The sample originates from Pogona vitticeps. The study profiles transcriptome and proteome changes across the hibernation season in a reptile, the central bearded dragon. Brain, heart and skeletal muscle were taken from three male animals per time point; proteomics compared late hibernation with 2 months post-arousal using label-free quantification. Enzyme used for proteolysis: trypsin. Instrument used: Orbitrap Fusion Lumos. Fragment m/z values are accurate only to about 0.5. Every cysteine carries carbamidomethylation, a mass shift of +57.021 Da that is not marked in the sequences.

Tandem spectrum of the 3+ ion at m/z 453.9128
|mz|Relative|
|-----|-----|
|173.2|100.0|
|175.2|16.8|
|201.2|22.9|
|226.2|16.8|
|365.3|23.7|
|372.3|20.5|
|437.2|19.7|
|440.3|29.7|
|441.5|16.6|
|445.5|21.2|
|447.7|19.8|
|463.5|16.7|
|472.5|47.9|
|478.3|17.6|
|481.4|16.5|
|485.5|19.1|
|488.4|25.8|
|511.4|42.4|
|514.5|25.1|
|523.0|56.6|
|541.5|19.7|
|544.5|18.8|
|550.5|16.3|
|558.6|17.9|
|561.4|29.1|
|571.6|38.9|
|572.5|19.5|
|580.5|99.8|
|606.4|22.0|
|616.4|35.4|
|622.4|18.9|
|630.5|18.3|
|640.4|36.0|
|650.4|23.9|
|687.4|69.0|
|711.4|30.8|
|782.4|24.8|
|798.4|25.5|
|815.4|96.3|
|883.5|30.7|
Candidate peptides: {"TVDTKQAQELAR": 0.99}
Elemental formula: C56H98N18O21; Calculated monoisotopic mass: 1358.7154 Da; Error: +0.9 ppm; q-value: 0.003; Species: Pogona vitticeps; Measured neutral mass: 1358.717 Da
Assignments: a2+ (173.2), y10++ (580.5), y7+ (815.4), y6+ (687.4), y9++ (523.0), y8++ (472.5), y5+ (616.4), y4+ (488.4), y7-NH3+ (798.4), b2+ (201.2), y1+ (175.2), y8-H2O++ (463.5)